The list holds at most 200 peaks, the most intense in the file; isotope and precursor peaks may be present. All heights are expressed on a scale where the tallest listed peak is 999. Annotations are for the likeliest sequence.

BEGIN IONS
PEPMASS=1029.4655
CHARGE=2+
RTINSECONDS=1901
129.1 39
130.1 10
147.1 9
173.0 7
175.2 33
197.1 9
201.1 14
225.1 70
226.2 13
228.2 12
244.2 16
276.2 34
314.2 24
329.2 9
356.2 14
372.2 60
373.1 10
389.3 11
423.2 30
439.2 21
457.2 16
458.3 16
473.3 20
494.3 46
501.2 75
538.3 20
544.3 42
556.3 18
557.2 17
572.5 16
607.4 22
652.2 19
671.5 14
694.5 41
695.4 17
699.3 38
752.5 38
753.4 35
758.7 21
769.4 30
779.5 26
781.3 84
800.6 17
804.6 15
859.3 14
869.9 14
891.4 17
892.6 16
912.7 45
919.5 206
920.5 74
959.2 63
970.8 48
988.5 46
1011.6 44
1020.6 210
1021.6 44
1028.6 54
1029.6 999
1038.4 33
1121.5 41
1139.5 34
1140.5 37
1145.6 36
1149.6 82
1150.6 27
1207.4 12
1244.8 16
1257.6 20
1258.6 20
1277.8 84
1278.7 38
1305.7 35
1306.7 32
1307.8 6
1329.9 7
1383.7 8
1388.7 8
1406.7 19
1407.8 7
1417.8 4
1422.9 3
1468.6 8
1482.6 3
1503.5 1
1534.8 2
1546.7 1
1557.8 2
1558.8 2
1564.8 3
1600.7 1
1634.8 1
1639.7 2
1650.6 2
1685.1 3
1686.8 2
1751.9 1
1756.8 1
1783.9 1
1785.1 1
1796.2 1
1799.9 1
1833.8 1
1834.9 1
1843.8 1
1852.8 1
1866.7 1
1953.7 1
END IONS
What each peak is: 175.2 y1 +R | 276.2 y2 +T | 423.2 y3 +F | 494.3 y4 +A | 607.4 y5 +L | 694.5 y6 +S | 919.5 y8 +PQ | 1149.6 y10 +ET | 1277.8 y11 +K | 1406.7 y12 +E | 779.5 y13++ +C(+47.98) | 225.1 b2 +SH | 372.2 b3 +F | 501.2 b4 +E | 652.2 b5 +C(+47.98) | 781.3 b6 +E | 1038.4 b8 +KE | 1139.5 b9 +T | 1388.7 y12-H2O | 891.4 b7-H2O | 1121.5 b9-H2O | 1546.7 b13-H2O | 197.1 a2 | 473.3 a4 | 373.1 b3 13C | 695.4 y6 13C | 920.5 y8 13C | 1150.6 y10 13C | 1278.7 y11 13C | 1407.8 y12 13C
Best match: SHFEC(+47.98)EKETPQSLAFTR
Est. probability: 90%
Modifications: trioxidation on C5 | Chemical formula: C87H132N24O32S | Theoretical neutral mass: 2056.9160 Da | Mass error: +0.2 ppm | Matched intensity: 34% | Bonds covered: 14 of 16 | Source protein: Tight junction protein 2 (Tjp2, Q9Z0U1) | Residues whose order the peaks leave open: S1-H2, P10-Q11

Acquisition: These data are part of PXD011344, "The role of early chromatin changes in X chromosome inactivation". Sample origin: Mus musculus. Sample conditions: strain: TX1072 female embryonic stem cell line or derived clone; material: embryonic stem cell nuclear extract; extract: anti-FLAG immunoprecipitation, on-bead digest. The proteins were cleaved with trypsin. Which instrument and fragmentation? Orbitrap Fusion and HCD. MS2 resolution: low (0.5 m/z tolerance).